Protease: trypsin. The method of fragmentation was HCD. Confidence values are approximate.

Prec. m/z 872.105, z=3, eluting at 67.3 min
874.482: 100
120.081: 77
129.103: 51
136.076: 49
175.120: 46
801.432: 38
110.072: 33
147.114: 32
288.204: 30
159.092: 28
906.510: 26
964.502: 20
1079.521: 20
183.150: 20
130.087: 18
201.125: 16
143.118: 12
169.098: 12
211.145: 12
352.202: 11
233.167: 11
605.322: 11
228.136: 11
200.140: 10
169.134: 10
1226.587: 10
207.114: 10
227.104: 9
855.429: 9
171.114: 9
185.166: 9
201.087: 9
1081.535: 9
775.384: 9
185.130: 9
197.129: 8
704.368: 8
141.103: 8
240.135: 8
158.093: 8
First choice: TIHIVNLDPAAENFDYPVAMDIR 0.90
Modifications: none; Chemical formula: C117H180N30O36S; Cleavages seen: 9 of 22; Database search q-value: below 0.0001; Observed mass: 2613.293 Da
Assignments:
874.482: 100 (?)
120.081: 77 (imm F)
129.103: 51 (?)
136.076: 49 (imm Y)
175.120: 46 (y1)
801.432: 38 (y7)
110.072: 33 (imm H)
147.114: 32 (?)
288.204: 30 (y2)
159.092: 28 (?)
906.510: 26 (b8)
964.502: 20 (y8)
1079.521: 20 (y9)
183.150: 20 (?)
130.087: 18 (?)
201.125: 16 (?)
143.118: 12 (internal VA-CO)
169.098: 12 (internal PA)
211.145: 12 (?)
352.202: 11 (b3)
233.167: 11 (?)
605.322: 11 (?)
228.136: 11 (internal NL)
200.140: 10 (internal NL-CO)
169.134: 10 (?)
1226.587: 10 (y10)
207.114: 10 (?)
227.104: 9 (?)
855.429: 9 (?)
171.114: 9 (internal VA)
185.166: 9 (?)
201.087: 9 (internal AE)
1081.535: 9 (?)
775.384: 9 (?)
185.130: 9 (?)
197.129: 8 (b2-H2O)
704.368: 8 (y6)
141.103: 8 (internal PA-CO)
240.135: 8 (internal PAA)
158.093: 8 (y1-NH3)